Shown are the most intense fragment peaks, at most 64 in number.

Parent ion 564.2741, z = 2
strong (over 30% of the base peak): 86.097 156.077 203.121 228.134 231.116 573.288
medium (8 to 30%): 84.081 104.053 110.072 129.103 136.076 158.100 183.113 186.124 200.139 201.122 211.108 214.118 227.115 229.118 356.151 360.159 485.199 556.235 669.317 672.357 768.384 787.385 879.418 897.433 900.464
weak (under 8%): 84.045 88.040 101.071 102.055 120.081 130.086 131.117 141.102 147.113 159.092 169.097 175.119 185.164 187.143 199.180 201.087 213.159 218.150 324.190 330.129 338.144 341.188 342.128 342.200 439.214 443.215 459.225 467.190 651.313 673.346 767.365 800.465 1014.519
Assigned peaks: y1 +H = 156.077 | y2 +A = 227.115 | y3 +E = 356.151 | y4 +E = 485.199 | y5 +A = 556.235 | y6 +L = 669.317 | y7 +V = 768.384 | y8 +E = 897.433 | b2 +MV = 231.116 | b3 +E = 360.159 | b4 +V = 459.225 | y3-H2O = 338.144 | y4-H2O = 467.190 | y6-H2O = 651.313 | y8-H2O = 879.418 | a2 = 203.121 | internal VL-CO = 185.164 | internal AE = 201.087 | internal VE-CO = 201.122 | internal VE-H2O = 211.108 | internal VL = 213.159 | internal VE = 229.118 | internal EVL-H2O = 324.190 | internal AEE = 330.129 | internal EVL = 342.200 | internal LAEE = 443.215 | E-H2O immonium = 84.045 | L/I immonium = 86.097 | E immonium = 102.055 | M immonium = 104.053 | H immonium = 110.072
Proposed peptide: MVEVLAEEAH
Reliability: almost certain, 99%
PTMs: none; Molecular formula: C48H78N12O17S; Calculated monoisotopic mass: 1126.5329 Da; Precursor mass error: +0.7 ppm; Intensity explained: 65%; Cleavages seen: 8 of 9; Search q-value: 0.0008; Source protein: Vitellogenin (NEMVEDRAFT_v1g205229, A7S177); Neutral mass: 1126.534 Da; Cleavage: one end was not made by the enzyme

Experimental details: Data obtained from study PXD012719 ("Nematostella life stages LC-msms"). The origin of the sample is Nematostella vectensis. The proteins were cleaved with trypsin. MS/MS acquired on Q Exactive. Fragment m/z values are singly charged equivalents where a charge could be assigned, and as recorded otherwise.